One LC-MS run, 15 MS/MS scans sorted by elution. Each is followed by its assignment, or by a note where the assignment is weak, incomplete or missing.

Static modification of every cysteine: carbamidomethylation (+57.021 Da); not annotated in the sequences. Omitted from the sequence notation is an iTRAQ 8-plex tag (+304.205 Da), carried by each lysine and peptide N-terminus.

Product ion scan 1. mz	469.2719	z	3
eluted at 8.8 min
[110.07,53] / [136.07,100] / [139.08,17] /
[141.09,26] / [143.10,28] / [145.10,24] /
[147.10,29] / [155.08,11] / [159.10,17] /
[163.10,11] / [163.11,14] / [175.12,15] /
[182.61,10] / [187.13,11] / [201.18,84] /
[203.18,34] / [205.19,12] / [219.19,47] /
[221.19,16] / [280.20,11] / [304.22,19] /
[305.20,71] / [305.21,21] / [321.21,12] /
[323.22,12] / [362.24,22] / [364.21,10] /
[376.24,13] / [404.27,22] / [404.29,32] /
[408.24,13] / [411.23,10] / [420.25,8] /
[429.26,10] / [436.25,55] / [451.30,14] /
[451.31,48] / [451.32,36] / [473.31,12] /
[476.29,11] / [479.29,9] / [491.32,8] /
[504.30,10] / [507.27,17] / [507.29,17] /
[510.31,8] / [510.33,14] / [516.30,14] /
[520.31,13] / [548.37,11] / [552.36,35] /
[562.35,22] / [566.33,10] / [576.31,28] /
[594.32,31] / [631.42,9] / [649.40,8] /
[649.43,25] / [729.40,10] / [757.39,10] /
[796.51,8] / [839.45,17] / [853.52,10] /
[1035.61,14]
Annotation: 451.32 is y1 | 552.36 is y2 | 649.43 is y3 | 436.25 is b1 | 507.29 is b2 | 594.32 is b3 | 757.39 is b4 | 631.42 is y3-H2O | 576.31 is b3-H2O | 479.29 is a2 | 566.33 is a3 | 136.07 is immonium Y | 305.21 is intact tag
Match: MASYPTK
Match confidence: almost certain, 99%
Monoisotopic mass: 1404.7896 Da
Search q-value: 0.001
Order taken from the database: none

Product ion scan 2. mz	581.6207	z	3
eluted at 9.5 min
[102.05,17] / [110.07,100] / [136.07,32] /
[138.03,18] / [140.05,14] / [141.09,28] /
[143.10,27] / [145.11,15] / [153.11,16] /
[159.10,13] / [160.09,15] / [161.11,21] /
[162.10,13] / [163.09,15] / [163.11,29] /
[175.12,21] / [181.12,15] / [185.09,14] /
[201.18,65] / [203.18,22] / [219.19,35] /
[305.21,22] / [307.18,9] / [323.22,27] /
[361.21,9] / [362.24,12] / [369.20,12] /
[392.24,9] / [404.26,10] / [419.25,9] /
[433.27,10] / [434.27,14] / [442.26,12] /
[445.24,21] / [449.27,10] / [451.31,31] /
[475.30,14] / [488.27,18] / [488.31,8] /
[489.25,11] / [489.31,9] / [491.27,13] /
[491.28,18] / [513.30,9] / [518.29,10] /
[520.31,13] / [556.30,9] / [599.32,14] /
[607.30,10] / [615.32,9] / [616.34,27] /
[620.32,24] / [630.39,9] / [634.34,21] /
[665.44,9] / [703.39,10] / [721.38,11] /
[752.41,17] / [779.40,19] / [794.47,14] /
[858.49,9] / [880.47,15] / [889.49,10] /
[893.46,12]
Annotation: 175.12 is y1 | 488.27 is y4 | 616.34 is y5 | 779.40 is y6 | 893.46 is y7 | 362.24 is b1 | 491.28 is b2 | 620.32 is b3 | 721.38 is b4 | 599.32 is y5-NH3
Match: GEETENYQEAIR
Match confidence: almost certain, 99%
Monoisotopic mass: 1741.8426 Da
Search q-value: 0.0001
Order taken from the database: E9-I11

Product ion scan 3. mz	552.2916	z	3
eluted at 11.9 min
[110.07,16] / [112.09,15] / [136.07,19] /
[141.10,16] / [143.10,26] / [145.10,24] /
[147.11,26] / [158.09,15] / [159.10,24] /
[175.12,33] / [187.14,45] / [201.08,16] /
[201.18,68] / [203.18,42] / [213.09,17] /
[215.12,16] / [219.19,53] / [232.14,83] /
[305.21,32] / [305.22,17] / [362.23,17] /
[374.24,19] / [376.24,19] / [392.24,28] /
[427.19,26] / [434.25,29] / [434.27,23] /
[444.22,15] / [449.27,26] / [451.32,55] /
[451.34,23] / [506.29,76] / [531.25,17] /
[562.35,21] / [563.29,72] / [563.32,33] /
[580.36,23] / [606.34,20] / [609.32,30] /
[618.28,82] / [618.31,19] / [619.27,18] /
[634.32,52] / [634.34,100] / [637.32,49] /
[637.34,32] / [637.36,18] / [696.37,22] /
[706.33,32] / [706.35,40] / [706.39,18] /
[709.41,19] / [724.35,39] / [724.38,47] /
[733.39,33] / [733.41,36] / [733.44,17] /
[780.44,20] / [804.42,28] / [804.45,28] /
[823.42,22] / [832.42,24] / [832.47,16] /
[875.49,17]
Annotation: 175.12 is y1 | 232.14 is y2 | 444.22 is y4 | 531.25 is y5 | 618.28 is y6 | 832.42 is y8 | 392.24 is b1 | 449.27 is b2 | 506.29 is b3 | 637.32 is b4 | 724.35 is b5 | 823.42 is b6 | 158.09 is y1-NH3 | 215.12 is y2-NH3 | 427.19 is y4-NH3 | 706.35 is b5-H2O | 696.37 is a5 | 112.09 is immonium R-NH3
Match: SGGMSVTLSSPDGR
Match confidence: almost certain, 99%
Monoisotopic mass: 1653.8299 Da
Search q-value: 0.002
Order taken from the database: T7-L8, P11-D12

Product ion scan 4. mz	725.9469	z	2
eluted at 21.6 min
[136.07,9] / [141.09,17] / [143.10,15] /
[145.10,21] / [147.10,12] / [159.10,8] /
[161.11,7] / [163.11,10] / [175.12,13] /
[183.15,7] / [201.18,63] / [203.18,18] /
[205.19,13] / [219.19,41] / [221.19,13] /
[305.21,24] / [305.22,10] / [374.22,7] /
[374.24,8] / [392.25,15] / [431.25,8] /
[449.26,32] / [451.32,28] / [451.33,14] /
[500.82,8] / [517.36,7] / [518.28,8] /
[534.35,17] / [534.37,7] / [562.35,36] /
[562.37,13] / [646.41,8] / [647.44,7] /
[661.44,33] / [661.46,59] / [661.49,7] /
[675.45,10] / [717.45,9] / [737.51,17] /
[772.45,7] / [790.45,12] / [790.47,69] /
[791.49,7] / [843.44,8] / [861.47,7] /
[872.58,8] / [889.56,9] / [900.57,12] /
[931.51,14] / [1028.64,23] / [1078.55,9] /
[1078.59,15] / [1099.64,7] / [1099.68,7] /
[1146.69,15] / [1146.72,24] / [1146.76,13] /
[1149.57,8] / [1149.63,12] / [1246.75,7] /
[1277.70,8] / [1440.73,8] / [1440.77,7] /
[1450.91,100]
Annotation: 451.32 is y1 | 661.46 is y3 | 889.56 is y5 | 392.25 is b1 | 449.26 is b2 | 562.35 is b3 | 675.45 is b4 | 790.47 is b5 | 431.25 is b2-H2O | 772.45 is b5-H2O | 534.35 is a3 | 647.44 is a4 | 717.45 is parent-NH3 2+ | 1450.91 is parent
Match: SGIIDPLK
Match confidence: highly likely, 95%
Monoisotopic mass: 1449.9016 Da
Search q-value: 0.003
Order taken from the database: P6-L7

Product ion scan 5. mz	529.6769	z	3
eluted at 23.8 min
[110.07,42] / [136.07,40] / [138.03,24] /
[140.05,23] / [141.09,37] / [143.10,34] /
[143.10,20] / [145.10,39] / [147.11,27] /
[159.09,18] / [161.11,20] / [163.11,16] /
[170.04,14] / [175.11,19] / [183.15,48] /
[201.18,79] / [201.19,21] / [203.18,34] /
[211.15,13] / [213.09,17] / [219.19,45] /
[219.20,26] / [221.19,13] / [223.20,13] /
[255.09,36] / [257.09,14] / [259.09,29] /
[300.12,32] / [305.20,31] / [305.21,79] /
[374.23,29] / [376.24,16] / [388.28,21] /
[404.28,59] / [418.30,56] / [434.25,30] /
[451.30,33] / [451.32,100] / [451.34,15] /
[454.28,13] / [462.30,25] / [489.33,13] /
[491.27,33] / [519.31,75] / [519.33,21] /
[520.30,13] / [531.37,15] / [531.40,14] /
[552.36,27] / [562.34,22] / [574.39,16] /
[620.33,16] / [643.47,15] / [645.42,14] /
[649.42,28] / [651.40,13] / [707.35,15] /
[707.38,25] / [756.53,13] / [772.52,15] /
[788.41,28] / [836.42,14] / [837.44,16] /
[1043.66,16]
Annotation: 451.32 is y1 | 418.30 is b1 | 772.52 is b4
Match: LLLQVAGHK
Match confidence: highly likely, 85%
Monoisotopic mass: 1586.0129 Da
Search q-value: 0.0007
Order taken from the database: L2-Q4, V5-H8

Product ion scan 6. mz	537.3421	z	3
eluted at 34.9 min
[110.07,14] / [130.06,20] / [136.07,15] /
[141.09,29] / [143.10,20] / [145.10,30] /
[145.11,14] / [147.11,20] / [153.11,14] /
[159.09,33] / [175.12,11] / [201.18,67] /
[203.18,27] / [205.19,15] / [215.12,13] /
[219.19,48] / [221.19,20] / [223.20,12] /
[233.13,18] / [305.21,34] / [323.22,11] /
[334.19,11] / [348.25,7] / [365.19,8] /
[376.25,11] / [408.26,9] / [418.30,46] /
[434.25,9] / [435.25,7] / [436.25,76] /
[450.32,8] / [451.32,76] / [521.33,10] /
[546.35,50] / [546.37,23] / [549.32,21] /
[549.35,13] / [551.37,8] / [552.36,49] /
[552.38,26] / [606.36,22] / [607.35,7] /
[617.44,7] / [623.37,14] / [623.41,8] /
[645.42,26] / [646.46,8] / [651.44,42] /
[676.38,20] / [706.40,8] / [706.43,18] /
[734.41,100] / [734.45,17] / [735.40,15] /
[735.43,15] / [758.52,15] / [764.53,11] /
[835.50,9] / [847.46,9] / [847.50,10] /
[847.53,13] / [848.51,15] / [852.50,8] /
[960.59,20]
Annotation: 451.32 is y1 | 651.44 is y3 | 852.50 is y5 | 418.30 is b1 | 546.35 is b2 | 645.42 is b3 | 758.52 is b4 | 521.33 is y2-NH3 | 835.50 is y5-NH3 | 305.21 is intact tag
Match: LQVLSNLSK
Match confidence: almost certain, 98%
Monoisotopic mass: 1609.0024 Da
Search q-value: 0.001
Order taken from the database: S5-N6, L7-S8

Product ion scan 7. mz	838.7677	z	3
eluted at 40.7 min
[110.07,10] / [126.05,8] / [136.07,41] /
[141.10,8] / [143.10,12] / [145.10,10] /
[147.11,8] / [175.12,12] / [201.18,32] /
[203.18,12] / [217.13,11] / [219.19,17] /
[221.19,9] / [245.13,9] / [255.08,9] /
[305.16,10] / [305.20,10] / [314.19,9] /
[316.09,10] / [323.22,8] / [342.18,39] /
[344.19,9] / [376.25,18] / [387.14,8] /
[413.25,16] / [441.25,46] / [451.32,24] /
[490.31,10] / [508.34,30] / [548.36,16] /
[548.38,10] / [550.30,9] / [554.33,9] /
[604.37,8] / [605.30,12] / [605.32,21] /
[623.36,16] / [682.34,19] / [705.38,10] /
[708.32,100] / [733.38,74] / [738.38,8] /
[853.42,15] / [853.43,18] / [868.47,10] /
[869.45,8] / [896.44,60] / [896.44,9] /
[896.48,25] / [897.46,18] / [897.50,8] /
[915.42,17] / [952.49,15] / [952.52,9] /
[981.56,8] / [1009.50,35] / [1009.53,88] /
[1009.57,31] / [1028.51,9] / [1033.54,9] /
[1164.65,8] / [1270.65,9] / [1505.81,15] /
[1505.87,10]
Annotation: 451.32 is y1 | 548.36 is y2 | 550.30 is b2 | 915.42 is b5 | 1028.51 is b6 | 1270.65 is b8
Match: NMYSDILEIDNGSPLPK
Match confidence: highly likely, 90%
Monoisotopic mass: 2513.3297 Da
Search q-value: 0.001
Order taken from the database: N1-M2, Y3-D5, L7-E8, I9-L15

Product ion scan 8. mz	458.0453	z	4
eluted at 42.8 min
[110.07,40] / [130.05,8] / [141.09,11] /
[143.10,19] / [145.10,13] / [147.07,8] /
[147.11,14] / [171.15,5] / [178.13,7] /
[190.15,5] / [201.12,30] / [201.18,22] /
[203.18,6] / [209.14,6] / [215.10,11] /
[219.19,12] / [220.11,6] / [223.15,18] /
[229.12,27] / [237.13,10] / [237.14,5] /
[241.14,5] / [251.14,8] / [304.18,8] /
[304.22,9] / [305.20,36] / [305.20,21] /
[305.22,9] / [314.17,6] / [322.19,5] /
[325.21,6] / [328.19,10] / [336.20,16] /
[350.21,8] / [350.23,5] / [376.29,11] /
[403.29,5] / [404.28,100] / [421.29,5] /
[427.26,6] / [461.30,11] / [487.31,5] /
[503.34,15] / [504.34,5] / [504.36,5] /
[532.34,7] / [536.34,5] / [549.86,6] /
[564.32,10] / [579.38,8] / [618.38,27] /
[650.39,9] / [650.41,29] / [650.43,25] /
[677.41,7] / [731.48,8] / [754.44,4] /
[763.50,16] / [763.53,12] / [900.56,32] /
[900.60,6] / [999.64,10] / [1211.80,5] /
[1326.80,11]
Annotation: 579.38 is y2 | 650.41 is y3 | 763.50 is y4 | 900.56 is y5 | 999.64 is y6 | 549.86 is y7 2+ | 1211.80 is y8 | 1326.80 is y9 | 404.28 is b1 | 503.34 is b2 | 618.38 is b3 | 376.29 is a1 | 322.19 is internal HIA | 427.26 is internal VDLV
Match: VVDLVVHIAKQ
Match confidence: almost certain, 99%
Monoisotopic mass: 1828.1396 Da
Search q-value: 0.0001
Order taken from the database: K10-Q11

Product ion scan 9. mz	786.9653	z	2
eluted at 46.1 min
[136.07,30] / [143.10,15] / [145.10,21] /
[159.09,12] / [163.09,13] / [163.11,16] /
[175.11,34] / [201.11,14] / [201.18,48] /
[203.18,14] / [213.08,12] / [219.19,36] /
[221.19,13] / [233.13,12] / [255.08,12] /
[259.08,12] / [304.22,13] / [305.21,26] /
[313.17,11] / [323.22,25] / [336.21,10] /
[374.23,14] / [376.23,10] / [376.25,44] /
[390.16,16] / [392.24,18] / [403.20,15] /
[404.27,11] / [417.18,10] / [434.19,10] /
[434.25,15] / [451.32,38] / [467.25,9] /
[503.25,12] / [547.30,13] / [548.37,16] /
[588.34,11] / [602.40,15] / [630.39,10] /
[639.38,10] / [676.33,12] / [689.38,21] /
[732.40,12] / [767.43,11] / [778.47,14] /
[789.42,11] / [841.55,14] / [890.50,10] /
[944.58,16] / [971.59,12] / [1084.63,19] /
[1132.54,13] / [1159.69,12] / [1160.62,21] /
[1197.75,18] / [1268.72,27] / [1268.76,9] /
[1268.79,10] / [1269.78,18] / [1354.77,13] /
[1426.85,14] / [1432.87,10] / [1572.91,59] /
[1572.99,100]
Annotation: 1084.63 is y9 | 376.25 is b1 | 944.58 is b6 | 778.47 is parent-NH3 2+
Match: ALNELVILPMR
Match confidence: more likely than not, 65%

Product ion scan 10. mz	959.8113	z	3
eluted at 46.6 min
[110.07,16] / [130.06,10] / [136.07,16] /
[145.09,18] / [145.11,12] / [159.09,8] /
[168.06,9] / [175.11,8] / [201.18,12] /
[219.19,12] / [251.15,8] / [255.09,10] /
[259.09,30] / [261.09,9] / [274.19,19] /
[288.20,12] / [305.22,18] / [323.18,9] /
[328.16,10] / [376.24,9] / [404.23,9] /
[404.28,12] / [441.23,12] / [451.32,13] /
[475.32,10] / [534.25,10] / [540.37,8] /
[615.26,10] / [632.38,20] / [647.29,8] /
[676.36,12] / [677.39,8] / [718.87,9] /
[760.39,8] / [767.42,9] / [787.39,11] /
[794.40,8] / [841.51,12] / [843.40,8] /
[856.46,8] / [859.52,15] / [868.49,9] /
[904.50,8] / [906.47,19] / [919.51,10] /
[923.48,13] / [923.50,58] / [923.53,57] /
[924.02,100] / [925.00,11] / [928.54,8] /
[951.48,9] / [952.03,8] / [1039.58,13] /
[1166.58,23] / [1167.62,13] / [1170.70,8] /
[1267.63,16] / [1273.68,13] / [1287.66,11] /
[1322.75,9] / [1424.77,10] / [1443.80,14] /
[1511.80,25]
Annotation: 288.20 is y2 | 906.47 is y7 | 1166.58 is y9 | 1267.63 is y10 | 1511.80 is b11 | 856.46 is b13 2+ | 1039.58 is b7-H2O | 1273.68 is b9-H2O | 718.87 is b10-H2O 2+ | 110.07 is immonium H
Match: LQSVHSTFSYGVTPYFLENDIR
Match confidence: about even, 60%

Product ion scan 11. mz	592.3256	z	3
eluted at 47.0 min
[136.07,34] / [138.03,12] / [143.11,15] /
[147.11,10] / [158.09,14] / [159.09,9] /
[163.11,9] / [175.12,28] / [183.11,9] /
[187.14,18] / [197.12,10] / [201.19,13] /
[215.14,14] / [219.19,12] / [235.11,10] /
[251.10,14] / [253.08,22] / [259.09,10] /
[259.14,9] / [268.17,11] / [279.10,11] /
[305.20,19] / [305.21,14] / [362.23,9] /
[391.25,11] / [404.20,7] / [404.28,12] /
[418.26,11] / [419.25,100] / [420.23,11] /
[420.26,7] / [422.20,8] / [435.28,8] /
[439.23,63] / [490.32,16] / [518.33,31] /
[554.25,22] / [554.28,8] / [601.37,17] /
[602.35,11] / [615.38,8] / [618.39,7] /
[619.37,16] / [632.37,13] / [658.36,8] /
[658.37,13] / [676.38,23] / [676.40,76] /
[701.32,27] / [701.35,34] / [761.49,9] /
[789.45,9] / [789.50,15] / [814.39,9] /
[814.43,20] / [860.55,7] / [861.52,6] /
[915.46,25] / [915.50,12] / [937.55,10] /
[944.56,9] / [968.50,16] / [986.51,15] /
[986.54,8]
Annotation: 175.12 is y1 | 439.23 is y3 | 554.25 is y4 | 701.32 is y5 | 814.39 is y6 | 915.46 is y7 | 986.51 is y8 | 419.25 is b1 | 518.33 is b2 | 619.37 is b3 | 676.40 is b4 | 158.09 is y1-NH3 | 259.14 is y2-NH3 | 422.20 is y3-NH3 | 968.50 is y8-H2O | 601.37 is b3-H2O | 602.35 is b3-NH3 | 658.37 is b4-H2O | 391.25 is a1 | 490.32 is a2 | 215.14 is internal TL | 251.10 is internal DY-CO | 279.10 is internal DY
Match: NVTGLATLFDYTR
Match confidence: almost certain, 99%
Monoisotopic mass: 1773.9568 Da
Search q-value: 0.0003
Order taken from the database: Y11-T12

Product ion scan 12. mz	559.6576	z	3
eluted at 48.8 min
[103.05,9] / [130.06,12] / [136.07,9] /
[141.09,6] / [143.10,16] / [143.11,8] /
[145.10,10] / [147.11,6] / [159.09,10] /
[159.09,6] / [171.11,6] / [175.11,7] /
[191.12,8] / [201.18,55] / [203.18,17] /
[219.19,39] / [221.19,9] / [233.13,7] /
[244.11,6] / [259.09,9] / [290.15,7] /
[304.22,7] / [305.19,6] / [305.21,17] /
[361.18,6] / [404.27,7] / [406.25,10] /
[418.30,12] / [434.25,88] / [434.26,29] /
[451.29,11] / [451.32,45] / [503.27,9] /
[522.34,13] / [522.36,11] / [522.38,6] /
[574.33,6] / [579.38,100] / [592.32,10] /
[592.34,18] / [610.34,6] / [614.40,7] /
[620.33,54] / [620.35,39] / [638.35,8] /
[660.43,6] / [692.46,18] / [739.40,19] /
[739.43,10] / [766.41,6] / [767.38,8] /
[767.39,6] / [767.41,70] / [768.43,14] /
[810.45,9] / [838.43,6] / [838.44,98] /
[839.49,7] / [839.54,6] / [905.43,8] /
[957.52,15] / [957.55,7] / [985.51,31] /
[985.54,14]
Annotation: 451.32 is y1 | 522.36 is y2 | 579.38 is y3 | 692.46 is y4 | 839.54 is y5 | 434.25 is b1 | 620.33 is b2 | 767.41 is b3 | 838.44 is b4 | 985.51 is b5 | 406.25 is a1 | 592.34 is a2 | 739.40 is a3 | 957.52 is a5 | 159.09 is immonium W
Match: EWFAFLGAK
Match confidence: almost certain, 99%
Monoisotopic mass: 1675.9547 Da
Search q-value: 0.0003
Order taken from the database: none

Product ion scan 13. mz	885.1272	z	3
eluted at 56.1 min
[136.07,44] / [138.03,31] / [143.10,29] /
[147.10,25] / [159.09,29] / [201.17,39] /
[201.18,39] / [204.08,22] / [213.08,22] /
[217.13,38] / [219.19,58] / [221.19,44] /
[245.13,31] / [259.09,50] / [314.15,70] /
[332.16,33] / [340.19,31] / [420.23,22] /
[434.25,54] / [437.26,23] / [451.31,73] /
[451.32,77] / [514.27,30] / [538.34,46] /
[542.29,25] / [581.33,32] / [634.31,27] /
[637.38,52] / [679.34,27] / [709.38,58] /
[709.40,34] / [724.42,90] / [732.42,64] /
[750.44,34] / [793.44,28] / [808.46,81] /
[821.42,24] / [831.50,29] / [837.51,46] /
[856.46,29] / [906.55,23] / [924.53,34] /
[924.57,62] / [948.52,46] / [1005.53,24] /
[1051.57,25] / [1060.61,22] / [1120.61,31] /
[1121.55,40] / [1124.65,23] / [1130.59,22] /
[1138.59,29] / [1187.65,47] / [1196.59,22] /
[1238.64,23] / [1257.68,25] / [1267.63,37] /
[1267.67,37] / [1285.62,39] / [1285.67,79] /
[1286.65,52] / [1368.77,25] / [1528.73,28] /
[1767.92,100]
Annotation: 451.32 is y1 | 637.38 is y2 | 724.42 is y3 | 837.51 is y4 | 924.53 is y5 | 1124.65 is y7 | 1368.77 is y9 | 434.25 is b1 | 581.33 is b2 | 709.38 is b3 | 808.46 is b4 | 1285.62 is b8 | 906.55 is y5-H2O | 793.44 is y11-NH3 2+ | 1121.55 is b7-NH3 | 1267.63 is b8-H2O | 314.15 is internal SFP-H2O | 332.16 is internal SFP | 159.09 is immonium W
Match: EFQVNESFPFSISLSWK
Match confidence: almost certain, 99%
Monoisotopic mass: 2652.4049 Da
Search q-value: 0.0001
Order taken from the database: N5-F8, P9-F10, S11-I12

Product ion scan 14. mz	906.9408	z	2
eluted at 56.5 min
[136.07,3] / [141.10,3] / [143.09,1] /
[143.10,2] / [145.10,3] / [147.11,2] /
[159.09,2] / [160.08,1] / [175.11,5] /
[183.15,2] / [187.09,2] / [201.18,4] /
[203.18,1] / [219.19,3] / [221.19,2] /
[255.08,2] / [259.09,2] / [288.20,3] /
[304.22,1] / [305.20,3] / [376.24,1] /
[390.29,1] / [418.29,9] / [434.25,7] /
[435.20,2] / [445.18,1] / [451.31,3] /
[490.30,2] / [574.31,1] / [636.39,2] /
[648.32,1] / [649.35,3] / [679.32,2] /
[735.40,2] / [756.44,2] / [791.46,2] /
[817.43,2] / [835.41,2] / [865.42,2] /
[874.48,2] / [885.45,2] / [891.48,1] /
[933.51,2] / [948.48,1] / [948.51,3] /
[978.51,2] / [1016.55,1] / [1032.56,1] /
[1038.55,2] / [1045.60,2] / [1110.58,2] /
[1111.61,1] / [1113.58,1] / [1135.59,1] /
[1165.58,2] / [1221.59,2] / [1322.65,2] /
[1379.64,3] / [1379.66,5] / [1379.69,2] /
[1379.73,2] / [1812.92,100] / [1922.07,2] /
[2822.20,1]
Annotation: 435.20 is y3 | 679.32 is y5 | 865.42 is y6 | 978.51 is y7 | 1221.59 is y9 | 1322.65 is y10 | 1379.66 is y11 | 434.25 is b1 | 649.35 is b4 | 948.51 is b6 | 574.31 is b3-H2O | 817.43 is b5-H2O | 1812.92 is parent
Match: EGTGWLWMIMER
Match confidence: highly likely, 90%
Monoisotopic mass: 1811.9006 Da
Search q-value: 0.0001
Order taken from the database: M8-I9, M10-R12

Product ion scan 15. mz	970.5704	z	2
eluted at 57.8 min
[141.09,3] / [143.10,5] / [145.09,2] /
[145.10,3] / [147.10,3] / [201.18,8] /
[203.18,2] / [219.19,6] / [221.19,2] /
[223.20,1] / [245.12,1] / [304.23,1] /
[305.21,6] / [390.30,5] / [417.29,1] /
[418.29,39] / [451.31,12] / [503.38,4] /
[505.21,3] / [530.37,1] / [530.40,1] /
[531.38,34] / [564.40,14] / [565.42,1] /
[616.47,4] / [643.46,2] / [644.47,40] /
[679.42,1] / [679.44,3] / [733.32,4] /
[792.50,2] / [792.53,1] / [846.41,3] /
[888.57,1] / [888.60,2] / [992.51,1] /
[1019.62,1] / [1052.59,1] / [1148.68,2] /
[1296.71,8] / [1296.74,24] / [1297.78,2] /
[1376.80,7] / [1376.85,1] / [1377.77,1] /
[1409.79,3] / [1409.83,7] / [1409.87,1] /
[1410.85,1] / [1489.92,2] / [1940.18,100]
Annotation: 451.31 is y1 | 564.40 is y2 | 679.44 is y3 | 792.50 is y4 | 1052.59 is y6 | 1296.71 is y8 | 1409.79 is y9 | 418.29 is b1 | 531.38 is b2 | 644.47 is b3 | 888.57 is b5 | 1019.62 is b6 | 1148.68 is b7 | 390.30 is a1 | 503.38 is a2 | 616.47 is a3 | 245.12 is internal PF | 733.32 is internal PFMELD | 305.21 is intact tag
Match: LILPFMELDIK
Match confidence: almost certain, 99%
Monoisotopic mass: 1939.1678 Da
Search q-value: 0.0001
Order taken from the database: P4-F5

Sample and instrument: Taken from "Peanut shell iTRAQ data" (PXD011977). The sample was taken from Arachis hypogaea. Conditions of this sample: run type: fraction series; material: shell; extract: high-pH reversed-phase peptide fraction; itraq channels: mixed treatment conditions. Digested with trypsin. Instrument | TripleTOF 5600.